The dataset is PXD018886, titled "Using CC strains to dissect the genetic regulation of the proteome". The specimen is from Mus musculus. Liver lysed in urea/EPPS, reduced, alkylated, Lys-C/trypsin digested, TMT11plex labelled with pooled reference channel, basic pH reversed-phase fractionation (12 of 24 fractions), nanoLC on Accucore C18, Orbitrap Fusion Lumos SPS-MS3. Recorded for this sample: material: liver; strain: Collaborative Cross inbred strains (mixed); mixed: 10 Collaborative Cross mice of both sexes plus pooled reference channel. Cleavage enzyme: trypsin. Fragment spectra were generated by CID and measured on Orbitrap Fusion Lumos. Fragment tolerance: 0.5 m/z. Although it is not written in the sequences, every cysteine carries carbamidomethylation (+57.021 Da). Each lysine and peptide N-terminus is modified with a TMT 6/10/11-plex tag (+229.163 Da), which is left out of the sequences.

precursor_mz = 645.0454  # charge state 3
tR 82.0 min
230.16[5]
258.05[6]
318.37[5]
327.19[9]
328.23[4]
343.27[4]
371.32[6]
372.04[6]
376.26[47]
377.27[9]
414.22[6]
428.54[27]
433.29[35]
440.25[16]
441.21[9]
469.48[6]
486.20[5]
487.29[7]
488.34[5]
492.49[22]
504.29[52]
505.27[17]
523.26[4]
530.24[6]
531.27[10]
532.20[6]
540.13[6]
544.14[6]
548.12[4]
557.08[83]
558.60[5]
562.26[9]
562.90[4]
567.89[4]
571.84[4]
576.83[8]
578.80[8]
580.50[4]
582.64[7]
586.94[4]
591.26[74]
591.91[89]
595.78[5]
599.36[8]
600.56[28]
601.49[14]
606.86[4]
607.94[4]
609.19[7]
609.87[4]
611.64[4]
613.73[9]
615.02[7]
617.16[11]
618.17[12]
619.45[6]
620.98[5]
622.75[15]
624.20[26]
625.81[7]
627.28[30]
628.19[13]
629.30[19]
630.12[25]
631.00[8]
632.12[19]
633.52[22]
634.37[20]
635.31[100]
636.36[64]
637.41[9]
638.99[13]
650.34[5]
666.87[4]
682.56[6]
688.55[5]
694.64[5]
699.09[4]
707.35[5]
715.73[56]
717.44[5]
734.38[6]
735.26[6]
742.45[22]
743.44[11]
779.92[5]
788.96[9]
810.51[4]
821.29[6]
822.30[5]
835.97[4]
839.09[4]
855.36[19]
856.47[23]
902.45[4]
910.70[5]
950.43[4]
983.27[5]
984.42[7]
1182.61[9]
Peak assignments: 376.26 -> y1+ | 504.29 -> y2+ | 635.31 -> y3+ | 734.38 -> y4+ | 950.43 -> y6+ | 414.22 -> b2+ | 629.30 -> b4+ | 742.45 -> b5+ | 855.36 -> b6+ | 428.54 -> b6++ | 492.49 -> b7++ | 557.08 -> b8++ | 600.56 -> b9++ | 715.73 -> b11++ | 487.29 -> y2-NH3+ | 1182.61 -> b9-NH3+ | 591.26 -> b9-H2O++ | 531.27 -> y7-NH3++ or y7-H2O++ | 638.99 -> precursor-H2O+++ | 377.27 -> y1+ 13C | 505.27 -> y2+ 13C | 743.44 -> b5+ 13C
Top hit: AISQILQESVMQK, 0.99
Mods: only the fixed ones | Molecular formula: C79[13C]8H151N19[15N]2O25S | Theoretical neutral mass: 1932.1120 Da | Error: +1.2 ppm | Intensity explained: 45% | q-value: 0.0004 | From protein: E3 ubiquitin-protein ligase LRSAM1 (Lrsam1, Q80ZI6) | Position in protein: 442-454